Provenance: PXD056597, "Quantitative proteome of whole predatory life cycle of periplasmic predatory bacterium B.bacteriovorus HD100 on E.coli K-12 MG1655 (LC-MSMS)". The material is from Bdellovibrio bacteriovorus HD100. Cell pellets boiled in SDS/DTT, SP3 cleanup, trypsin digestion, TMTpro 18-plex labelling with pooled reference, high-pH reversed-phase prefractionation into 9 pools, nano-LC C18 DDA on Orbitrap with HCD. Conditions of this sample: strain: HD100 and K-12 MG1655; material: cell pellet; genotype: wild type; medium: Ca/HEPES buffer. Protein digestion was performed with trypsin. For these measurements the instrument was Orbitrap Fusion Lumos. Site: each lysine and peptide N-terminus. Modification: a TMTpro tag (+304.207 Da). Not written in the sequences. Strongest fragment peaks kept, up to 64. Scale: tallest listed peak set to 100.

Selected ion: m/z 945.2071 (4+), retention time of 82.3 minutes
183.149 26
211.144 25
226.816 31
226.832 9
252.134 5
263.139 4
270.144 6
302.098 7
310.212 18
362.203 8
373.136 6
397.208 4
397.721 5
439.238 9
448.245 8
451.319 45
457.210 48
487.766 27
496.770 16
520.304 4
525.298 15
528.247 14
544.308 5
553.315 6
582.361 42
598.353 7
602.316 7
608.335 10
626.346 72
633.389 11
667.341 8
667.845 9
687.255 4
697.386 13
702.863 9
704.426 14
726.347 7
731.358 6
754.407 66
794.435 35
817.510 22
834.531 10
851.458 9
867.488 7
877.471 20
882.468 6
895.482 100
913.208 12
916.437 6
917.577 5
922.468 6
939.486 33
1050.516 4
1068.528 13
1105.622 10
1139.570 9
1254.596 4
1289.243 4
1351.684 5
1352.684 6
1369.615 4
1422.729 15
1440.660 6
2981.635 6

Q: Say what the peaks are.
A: 451.319 [y1 +K], 582.361 [y2 +M], 697.386 [y3 +D], 754.407 [y4 +G], 882.468 [y5 +Q], 939.486 [y6 +G], 1068.528 [y7 +E], 1139.570 [y8 +A], 1254.596 [y9 +D], 1369.615 [y10 +D], 1440.660 [y11 +A], 525.298 [b2 +GY], 626.346 [b3 +T], 794.435 [b5 +PA], 895.482 [b6 +T], 1105.622 [b8 +PI], 1351.684 [b10 +MD], 1422.729 [b11 +A], 922.468 [y6-NH3], 1050.516 [y7-H2O], 608.335 [b3-H2O], 877.471 [b6-H2O], 598.353 [a3], 867.488 [a6], 183.149 [internal PI-CO], 211.144 [internal PI], 252.134 [internal TPA-H2O], 263.139 [internal VY], 270.144 [internal TPA], 302.098 [internal ADD], 310.212 [internal PIV], 373.136 [internal EEGG], 397.208 [internal DAPI], 457.210 [internal PIMD], 528.247 [internal PIMDA], 602.316 [internal PIVYE], 731.358 [internal PIVYEE], 1352.684 [b10 isotope]

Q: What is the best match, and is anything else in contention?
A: GYTPATPIMDAPIVYEEGGAADDAEGQGDMK 0.99

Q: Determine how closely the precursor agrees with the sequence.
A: Theoretical m/z 945.2084; mass error -1.4 ppm.